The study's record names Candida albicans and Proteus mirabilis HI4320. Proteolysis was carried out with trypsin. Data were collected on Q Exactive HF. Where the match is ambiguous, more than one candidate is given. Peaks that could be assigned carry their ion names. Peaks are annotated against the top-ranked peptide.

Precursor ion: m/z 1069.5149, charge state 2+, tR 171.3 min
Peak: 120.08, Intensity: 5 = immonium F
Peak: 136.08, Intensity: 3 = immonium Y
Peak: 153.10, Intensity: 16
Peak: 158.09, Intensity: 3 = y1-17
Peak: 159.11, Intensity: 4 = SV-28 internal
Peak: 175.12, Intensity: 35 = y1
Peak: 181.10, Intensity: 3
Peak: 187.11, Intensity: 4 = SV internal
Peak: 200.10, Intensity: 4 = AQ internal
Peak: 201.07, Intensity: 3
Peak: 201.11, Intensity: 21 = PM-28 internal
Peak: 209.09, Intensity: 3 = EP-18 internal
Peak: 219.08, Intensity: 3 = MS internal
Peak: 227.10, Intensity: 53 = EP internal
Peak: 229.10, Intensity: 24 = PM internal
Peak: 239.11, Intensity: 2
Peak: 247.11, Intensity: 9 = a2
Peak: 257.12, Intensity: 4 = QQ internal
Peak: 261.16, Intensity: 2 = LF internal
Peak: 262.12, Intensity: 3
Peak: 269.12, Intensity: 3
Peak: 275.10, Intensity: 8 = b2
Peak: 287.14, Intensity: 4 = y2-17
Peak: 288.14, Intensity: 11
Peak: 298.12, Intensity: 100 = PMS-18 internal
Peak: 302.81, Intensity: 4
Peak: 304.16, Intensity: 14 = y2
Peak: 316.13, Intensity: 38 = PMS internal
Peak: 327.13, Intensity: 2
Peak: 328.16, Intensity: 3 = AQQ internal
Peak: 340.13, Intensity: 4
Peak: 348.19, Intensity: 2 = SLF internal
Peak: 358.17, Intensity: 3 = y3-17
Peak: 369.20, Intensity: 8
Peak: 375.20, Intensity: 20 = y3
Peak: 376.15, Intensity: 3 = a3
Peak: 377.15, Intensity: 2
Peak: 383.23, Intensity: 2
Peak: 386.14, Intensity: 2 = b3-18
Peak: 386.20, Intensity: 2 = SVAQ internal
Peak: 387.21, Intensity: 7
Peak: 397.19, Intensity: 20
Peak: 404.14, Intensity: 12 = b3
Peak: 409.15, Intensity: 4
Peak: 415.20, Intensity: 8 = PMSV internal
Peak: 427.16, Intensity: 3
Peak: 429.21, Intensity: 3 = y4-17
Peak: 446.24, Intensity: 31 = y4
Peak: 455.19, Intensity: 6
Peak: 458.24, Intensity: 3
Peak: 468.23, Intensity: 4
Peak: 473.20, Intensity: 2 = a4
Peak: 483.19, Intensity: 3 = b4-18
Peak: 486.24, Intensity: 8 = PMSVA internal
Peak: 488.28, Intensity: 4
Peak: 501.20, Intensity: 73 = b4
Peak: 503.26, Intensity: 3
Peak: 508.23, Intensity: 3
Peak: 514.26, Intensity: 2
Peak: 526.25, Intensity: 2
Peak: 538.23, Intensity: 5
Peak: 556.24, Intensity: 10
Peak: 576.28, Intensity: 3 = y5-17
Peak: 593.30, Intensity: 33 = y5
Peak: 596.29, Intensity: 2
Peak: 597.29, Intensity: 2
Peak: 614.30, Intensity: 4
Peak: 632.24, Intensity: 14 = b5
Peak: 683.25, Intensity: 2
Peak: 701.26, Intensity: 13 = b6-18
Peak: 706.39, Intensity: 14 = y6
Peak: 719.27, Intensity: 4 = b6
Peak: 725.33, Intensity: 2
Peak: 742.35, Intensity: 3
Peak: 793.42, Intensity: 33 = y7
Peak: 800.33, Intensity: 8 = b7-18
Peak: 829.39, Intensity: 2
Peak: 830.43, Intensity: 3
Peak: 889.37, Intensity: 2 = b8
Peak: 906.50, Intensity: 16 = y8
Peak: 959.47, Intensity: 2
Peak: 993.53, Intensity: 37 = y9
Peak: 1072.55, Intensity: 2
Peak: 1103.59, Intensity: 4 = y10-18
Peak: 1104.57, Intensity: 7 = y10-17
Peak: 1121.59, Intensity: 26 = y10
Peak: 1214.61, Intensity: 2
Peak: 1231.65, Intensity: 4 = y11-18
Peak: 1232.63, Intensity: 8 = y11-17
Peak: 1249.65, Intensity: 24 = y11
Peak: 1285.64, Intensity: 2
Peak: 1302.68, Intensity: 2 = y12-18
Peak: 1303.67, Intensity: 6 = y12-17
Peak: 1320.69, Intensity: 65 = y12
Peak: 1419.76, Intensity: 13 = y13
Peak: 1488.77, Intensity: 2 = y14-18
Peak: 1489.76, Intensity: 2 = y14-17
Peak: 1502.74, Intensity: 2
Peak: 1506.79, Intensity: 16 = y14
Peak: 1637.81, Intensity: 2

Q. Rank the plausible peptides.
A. [Gln->pyro-Glu]-QYEPMSVAQQSLSLFAAER
Reliability: 99%
Other possibilities: nothing close